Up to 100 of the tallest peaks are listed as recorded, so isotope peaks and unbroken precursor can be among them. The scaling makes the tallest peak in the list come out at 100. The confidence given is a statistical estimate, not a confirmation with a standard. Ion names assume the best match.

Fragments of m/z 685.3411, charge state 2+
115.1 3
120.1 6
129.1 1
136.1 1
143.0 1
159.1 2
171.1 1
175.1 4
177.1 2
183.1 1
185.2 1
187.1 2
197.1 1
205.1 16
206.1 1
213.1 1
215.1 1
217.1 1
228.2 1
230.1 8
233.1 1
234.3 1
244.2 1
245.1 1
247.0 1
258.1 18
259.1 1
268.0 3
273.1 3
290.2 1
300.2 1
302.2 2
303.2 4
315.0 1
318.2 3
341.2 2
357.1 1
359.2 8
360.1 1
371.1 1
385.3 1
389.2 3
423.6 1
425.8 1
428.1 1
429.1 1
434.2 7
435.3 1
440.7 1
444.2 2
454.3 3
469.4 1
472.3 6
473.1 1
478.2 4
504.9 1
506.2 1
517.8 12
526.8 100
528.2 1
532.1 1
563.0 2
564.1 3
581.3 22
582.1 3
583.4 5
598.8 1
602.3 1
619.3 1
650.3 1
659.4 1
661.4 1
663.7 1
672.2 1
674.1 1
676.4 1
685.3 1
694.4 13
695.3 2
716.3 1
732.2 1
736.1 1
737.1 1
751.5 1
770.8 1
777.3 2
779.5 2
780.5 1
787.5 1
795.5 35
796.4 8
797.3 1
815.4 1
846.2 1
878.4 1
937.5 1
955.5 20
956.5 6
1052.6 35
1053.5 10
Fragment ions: 175.1 [y_1+ +R] | 303.2 [y_3+ +GA] | 434.2 [y_4+ +M] | 581.3 [y_5+ +F] | 694.4 [y_6+ +I] | 795.5 [y_7+ +T] | 955.5 [y_8+ +C(cam)] | 478.2 [y_8++] | 1052.6 [y_9+ +P] | 526.8 [y_9++] | 583.4 [y_10++ +L] | 205.1 [b_2+ +FG] | 318.2 [b_3+ +L] | 517.8 [y_9-H2O++] | 177.1 [a_2+] | 435.3 [y_4+ iso1] | 582.1 [y_5+ iso1] | 695.3 [y_6+ iso1] | 796.4 [y_7+ iso1] | 956.5 [y_8+ iso1] | 1053.5 [y_9+ iso1]
Call: FGLPC(cam)TIFMGAR 50%; else FGIPC(cam)TIFMGAR 50%
Leucine and isoleucine cannot be told apart here.
Neutral mass: 1368.668 Da

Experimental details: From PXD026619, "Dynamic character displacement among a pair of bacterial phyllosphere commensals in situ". Species in the dataset: Rhizobium sp. Leaf68 and Sphingomonas sp. Leaf257. Proteins were digested with trypsin. Instrument: Orbitrap Fusion; fragmentation: HCD. Fragments were measured at unit resolution, so match them within 0.5 m/z.